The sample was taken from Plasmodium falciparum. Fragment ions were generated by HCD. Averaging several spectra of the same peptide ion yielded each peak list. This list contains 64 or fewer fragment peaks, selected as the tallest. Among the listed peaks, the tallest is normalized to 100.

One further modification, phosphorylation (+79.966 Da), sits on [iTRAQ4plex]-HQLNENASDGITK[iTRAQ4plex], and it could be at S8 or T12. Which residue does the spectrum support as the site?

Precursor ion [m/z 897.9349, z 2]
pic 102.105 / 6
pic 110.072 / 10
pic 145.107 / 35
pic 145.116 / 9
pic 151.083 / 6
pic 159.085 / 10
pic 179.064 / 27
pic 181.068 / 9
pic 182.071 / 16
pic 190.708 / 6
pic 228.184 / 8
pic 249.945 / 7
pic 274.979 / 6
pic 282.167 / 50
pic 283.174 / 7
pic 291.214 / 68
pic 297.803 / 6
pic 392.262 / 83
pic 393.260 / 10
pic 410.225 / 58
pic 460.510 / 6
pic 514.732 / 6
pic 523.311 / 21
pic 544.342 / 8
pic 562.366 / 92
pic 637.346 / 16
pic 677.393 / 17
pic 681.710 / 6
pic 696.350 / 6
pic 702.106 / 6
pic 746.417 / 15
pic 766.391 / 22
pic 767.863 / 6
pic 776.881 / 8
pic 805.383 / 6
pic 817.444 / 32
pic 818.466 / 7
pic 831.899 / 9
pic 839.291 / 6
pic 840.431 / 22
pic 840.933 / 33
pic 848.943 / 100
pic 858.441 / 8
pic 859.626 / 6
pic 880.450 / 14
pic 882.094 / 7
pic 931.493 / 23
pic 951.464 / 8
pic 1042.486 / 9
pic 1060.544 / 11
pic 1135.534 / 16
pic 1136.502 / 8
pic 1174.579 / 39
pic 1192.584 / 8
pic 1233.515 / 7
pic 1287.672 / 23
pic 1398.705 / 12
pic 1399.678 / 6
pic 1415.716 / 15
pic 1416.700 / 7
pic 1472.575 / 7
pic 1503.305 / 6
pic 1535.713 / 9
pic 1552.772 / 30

The modification lies on S8, hence [iTRAQ4plex]-HQLNENAS[Phospho]DGITK[iTRAQ4plex]. The signal assigned to y2+ at 392.262, y4+ at 562.366 and y5+ at 677.393 is compatible with S8 and not with T12.

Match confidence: 0.99
Explained peaks: 110.07 [immonium H] | 145.11 [tag ion] | 282.17 [b1+] | 283.17 [b1+ isotope] | 291.21 [y1+] | 392.26 [y2+] | 393.26 [y2+ isotope] | 410.23 [b2+] | 523.31 [b3+] | 562.37 [y4+] | 637.35 [b4+] | 677.39 [y5+] | 746.42 [y6-H3PO4+] | 766.39 [b5+] | 817.44 [y7-H3PO4+] | 848.94 [precursor-H3PO4++] | 880.45 [b6+] | 931.49 [y8-H3PO4+] | 951.46 [b7+] | 1060.54 [y9-H3PO4+] | 1135.53 [b9-H3PO4+] | 1174.58 [y10-H3PO4+] | 1233.52 [b9+] | 1287.67 [y11-H3PO4+] | 1415.72 [y12-H3PO4+] | 1416.70 [y12-H3PO4+ isotope]